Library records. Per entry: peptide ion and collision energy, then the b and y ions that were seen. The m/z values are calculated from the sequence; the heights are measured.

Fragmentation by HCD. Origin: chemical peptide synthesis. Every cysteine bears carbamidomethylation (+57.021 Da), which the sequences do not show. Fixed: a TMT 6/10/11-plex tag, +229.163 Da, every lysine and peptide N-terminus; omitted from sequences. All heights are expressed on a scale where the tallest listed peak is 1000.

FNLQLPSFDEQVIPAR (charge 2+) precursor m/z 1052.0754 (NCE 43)
491.282:1000 <b2>
732.424:990 <b4>
812.462:570 <y7>
377.239:490 <b1>
604.366:490 <b3>
343.209:450 <y3>
175.119:400 <y1>
845.508:380 <b5>
1258.643:350 <y11>
683.420:200 <y6>
456.293:150 <y4>
1371.727:90 <y12>
555.361:60 <y5>
927.489:50 <y8>
1161.590:40 <y10>
246.156:30 <y2>
1291.688:30 <b9>
1612.869:30 <y14>

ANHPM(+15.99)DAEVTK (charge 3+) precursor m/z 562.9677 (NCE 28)
568.297:1000 <y8 2+>
552.309:740 <b3>
556.256:420 <b8 2+>
477.323:340 <y2>
576.392:280 <y3>
456.216:220 <b6 2+>
605.790:210 <b9 2+>
491.734:190 <b7 2+>
705.434:190 <y4>
891.498:130 <y6>
776.472:100 <y5>
376.276:90 <y1>
398.702:90 <b5 2+>
415.250:60 <b2>
325.185:30 <b4 2+>
276.658:20 <b3 2+>
656.314:20 <b10 2+>

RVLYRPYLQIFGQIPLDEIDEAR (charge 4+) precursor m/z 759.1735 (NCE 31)
932.543:1000 <b13 2+>
1057.516:780 <y9>
989.085:460 <b14 2+>
529.262:400 <y9 2+>
622.031:280 <b13 3+>
847.379:250 <y7>
868.514:180 <b12 2+>
960.463:130 <y8>
732.352:90 <y6>
766.469:80 <b10 2+>
579.345:60 <b12 3+>
603.310:60 <y5>
840.003:60 <b11 2+>
490.226:50 <y4>
659.726:50 <b14 3+>
246.156:40 <y2>
375.199:40 <y3>
560.338:40 <b11 3+>
511.315:30 <b10 3+>
585.804:30 <y10 2+>
709.927:30 <b9 2+>
175.119:20 <y1>
473.621:20 <b9 3+>
1170.600:20 <y10>